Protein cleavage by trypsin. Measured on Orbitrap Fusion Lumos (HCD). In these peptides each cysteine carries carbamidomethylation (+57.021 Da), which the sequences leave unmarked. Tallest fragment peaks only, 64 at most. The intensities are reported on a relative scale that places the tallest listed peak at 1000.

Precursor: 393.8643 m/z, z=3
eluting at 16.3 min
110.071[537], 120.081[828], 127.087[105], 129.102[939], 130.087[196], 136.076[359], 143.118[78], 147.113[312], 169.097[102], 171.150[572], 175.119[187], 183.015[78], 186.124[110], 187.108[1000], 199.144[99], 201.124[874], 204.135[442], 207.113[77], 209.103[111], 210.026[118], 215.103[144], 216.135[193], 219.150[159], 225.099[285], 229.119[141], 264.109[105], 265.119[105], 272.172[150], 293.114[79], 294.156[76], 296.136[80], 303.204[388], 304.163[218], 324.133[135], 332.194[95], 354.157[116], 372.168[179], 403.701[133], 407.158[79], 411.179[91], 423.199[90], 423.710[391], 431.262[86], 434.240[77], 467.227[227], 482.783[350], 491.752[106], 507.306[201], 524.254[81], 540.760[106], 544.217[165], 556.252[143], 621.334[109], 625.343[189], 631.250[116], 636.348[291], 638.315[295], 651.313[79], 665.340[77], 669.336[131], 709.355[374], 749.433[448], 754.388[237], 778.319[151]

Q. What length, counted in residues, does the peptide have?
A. The peptide is 11 residues long.

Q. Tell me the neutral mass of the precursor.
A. The neutral mass is 1178.571 Da, from (m/z − 1.00728) × 3.

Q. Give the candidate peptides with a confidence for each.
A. VFSHAGYDVGK (prob. 99%)

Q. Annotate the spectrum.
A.
110.071: imm. H
120.081: imm. F
129.102: y1-H2O
130.087: y1-NH3
136.076: imm. Y
147.113: y1
186.124: y2-H2O
187.108: y2-NH3
204.135: y2
219.150: a2
296.136: int(SHA)
303.204: y3
354.157: int(FSH-H2O)
372.168: int(FSH)
407.158: int(AGYD)
423.710: y8++
467.227: y9++
540.760: y10++
638.315: y6
709.355: y7

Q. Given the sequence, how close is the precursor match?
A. With a calculated m/z of 393.8646, the error comes to -0.8 ppm.

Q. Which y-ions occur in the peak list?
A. y1, y2, y3, y6, y7, y8, y9 and y10.